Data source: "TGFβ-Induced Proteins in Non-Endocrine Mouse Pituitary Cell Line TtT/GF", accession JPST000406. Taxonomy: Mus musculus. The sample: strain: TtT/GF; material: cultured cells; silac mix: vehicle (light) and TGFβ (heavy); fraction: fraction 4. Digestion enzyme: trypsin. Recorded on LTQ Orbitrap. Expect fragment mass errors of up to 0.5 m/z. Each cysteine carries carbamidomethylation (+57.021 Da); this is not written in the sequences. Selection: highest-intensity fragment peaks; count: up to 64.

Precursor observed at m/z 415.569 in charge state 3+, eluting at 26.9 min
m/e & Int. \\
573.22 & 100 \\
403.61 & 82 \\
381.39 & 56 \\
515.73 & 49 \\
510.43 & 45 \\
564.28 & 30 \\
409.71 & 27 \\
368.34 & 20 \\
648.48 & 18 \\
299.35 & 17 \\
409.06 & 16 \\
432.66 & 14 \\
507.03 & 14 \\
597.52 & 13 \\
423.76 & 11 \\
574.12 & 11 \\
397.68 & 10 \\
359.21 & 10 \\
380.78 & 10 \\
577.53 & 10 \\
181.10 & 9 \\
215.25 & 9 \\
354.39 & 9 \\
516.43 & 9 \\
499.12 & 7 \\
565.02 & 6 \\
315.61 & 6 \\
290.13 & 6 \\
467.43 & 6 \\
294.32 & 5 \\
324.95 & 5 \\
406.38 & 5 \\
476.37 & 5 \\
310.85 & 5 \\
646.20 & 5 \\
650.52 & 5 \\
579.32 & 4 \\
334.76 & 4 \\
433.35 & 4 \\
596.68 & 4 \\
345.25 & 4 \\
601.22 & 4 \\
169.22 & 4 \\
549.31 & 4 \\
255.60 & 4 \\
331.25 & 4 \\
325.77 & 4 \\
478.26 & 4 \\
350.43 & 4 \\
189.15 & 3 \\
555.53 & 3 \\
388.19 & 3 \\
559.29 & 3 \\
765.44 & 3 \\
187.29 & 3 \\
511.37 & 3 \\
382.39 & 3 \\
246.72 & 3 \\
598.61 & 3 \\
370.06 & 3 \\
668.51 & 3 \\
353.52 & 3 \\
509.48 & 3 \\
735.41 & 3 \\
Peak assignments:
| m/z | ion |
|---|---|
| 181.10 | y1 |
| 294.32 | y2 |
| 381.39 | y3 |
| 510.43 | y4 |
| 597.52 | y5 |
| 299.35 | y5++ |
| 668.51 | y6 |
| 334.76 | y6++ |
| 515.73 | y9++ |
| 573.22 | y10++ |
| 215.25 | b2 |
| 577.53 | b5 |
| 648.48 | b6 |
| 735.41 | b7 |
| 368.34 | b7++ |
| 432.66 | b8++ |
| 476.37 | b9++ |
| 507.03 | y9-H2O++ |
| 423.76 | b8-H2O++ |
| 187.29 | a2 |
| 409.71 | prec-H2O+++ |
| 382.39 | y3 isotope |
| 511.37 | y4 isotope |
| 598.61 | y5 isotope |
Potential peptides:
  VDK[Label:13C(6)]LDASESLR[Label:13C(6)] (confident)
Chemical formula: C39[13C]12H89N15O20
Calculated monoisotopic mass: 1243.6811 Da
Bond coverage: 8 of 10
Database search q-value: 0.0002